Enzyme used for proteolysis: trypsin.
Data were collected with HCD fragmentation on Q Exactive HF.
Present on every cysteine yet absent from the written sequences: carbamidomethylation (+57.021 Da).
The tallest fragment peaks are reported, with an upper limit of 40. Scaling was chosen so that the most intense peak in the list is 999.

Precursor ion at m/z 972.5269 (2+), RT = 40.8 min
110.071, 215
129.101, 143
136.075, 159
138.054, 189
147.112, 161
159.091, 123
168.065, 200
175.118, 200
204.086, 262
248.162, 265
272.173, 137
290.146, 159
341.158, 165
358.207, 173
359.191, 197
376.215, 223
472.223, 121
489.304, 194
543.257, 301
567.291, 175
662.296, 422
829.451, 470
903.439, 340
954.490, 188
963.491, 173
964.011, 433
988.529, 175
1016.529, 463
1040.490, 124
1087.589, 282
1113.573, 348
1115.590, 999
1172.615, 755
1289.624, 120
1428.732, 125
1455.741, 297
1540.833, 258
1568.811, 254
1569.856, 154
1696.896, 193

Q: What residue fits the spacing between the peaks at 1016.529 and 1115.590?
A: They sit 99.061 apart, and that matches valine (V) (residue mass 99.068).

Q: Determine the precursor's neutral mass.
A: In daltons, 1943.039, from (m/z − 1.00728) × 2.

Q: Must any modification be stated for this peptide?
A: None.

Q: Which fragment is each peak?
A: [(147.112, "y1+"), (248.162, "y2+"), (376.215, "y3+"), (489.304, "y4+"), (829.451, "y7+"), (903.439, "b8+"), (1016.529, "b9+"), (1115.590, "b10+"), (1172.615, "b11+"), (1455.741, "b13+"), (1568.811, "b14+"), (1696.896, "b15+"), (129.101, "y1-H2O+"), (358.207, "y3-H2O+"), (359.191, "y3-NH3+"), (988.529, "a9+"), (1087.589, "a10+"), (1540.833, "a14+"), (964.011, "prec-NH3++"), (341.158, "GPW internal"), (159.091, "immonium W")]

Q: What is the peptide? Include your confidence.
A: RQFASQANIVGPWIQTK
Reliability: almost certain, 99%
Lower-ranked matches: -

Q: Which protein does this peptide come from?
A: Alpha-actinin-4 (ACTN4, A5D7D1), residues 652 to 668.

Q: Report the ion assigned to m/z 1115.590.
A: That peak, m/z 1115.590, is b10+: the first 10 residues (RQFASQANIV), charge 1+.

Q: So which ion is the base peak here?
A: mz=1115.590; ion=b10+; description=the first 10 residues (RQFASQANIV), charge 1+